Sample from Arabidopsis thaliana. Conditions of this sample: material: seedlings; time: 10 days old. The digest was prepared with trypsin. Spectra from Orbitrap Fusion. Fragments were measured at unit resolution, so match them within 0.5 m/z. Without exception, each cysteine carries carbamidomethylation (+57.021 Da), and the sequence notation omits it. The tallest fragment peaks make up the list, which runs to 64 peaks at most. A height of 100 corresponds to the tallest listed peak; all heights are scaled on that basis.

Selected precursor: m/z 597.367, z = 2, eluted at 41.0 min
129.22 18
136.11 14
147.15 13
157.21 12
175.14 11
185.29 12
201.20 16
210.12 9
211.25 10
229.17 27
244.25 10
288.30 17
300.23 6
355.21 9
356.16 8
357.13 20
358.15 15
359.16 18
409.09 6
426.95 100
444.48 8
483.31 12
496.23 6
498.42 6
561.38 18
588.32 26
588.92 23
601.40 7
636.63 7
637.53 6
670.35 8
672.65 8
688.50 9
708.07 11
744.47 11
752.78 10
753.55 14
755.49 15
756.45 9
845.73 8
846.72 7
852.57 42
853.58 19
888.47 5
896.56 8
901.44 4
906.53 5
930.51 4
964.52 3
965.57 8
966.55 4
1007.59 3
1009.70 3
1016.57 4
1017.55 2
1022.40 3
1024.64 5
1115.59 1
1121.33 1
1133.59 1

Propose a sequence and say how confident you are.
1. EVLPPLKEIR	98%

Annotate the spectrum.
157.21 y1-H2O | 175.14 y1 | 201.20 a2 | 229.17 b2 | 288.30 y2 | 426.95 y7++ | 483.31 y8++ | 588.32 p-H2O++ | 755.49 y6 | 756.45 y6 iso1 | 852.57 y7 | 853.58 y7 iso1 | 888.47 b8-H2O | 906.53 b8 | 965.57 y8 | 966.55 y8 iso1

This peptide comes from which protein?
Nicotinate phosphoribosyltransferase 2 (NAPRT2, Q84WV8), residues 499 to 508 (other genes whose proteins hold it: 2).

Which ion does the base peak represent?
The peak at m/z 426.95 is y7++: the last 7 residues (PPLKEIR), charge 2+.

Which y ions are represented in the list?
y1, y2, y6, y7 and y8.

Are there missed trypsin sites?
1 missed: after K7.